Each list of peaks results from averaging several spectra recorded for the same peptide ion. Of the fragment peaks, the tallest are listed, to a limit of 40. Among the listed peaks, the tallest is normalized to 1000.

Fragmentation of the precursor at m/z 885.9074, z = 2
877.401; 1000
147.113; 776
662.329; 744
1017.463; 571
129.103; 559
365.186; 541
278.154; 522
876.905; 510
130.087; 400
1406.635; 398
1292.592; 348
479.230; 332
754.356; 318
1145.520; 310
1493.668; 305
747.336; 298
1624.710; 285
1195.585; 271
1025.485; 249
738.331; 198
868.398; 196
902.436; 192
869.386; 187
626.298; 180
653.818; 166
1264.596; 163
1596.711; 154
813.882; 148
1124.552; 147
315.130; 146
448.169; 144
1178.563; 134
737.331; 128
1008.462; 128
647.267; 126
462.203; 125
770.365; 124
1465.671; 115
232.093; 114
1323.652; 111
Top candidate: SGSTDQAVRDQFNSMK
Confidence: 99%
Alternatives: -
Mods: none
Share of listed intensity explained: 98%
Bond coverage: 13 of 15
Order taken from the database: S1-G2, T4-D5
Assignments: y1-H2O = 129.103, y1-NH3 = 130.087, y1 = 147.113, b3 = 232.093, y2 = 278.154, b4-H2O = 315.130, y3 = 365.186, b5 = 448.169, y4-NH3 = 462.203, y4 = 479.230, y5 = 626.298, b7 = 647.267, y11-NH3++ = 653.818, y11++ = 662.329, y6-NH3 = 737.331, b14-H2O++ = 738.331, b14++ = 747.336, y6 = 754.356, y13++ = 770.365, y14++ = 813.882, y7 = 869.386, parent-H2O++ = 876.905, parent-NH3++ = 877.401, b9 = 902.436, y8-NH3 = 1008.462, b10 = 1017.463, y8 = 1025.485, y9 = 1124.552, b11 = 1145.520, y10-NH3 = 1178.563, y10 = 1195.585, a12 = 1264.596, b12 = 1292.592, y11 = 1323.652, b13 = 1406.635, a14 = 1465.671, b14 = 1493.668, a15 = 1596.711, b15 = 1624.710

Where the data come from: The sample was prepared from Escherichia coli. Fragmentation was done with HCD.